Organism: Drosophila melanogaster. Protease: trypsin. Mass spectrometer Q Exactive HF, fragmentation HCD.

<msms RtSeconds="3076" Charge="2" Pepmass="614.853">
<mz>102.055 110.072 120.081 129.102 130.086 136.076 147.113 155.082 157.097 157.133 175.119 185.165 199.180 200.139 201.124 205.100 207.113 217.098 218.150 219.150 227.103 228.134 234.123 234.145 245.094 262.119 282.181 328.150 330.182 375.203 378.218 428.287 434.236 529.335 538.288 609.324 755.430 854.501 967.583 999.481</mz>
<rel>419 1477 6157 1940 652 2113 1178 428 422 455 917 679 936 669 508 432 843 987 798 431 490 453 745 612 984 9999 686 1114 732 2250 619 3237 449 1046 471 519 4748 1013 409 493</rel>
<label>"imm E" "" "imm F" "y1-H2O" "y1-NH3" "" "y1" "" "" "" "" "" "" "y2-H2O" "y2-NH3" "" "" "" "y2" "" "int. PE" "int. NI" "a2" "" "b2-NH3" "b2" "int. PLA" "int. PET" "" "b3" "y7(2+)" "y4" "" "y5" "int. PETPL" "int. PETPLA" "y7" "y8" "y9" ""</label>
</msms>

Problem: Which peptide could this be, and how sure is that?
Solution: FNIVPETPLAK
Match probability: 99%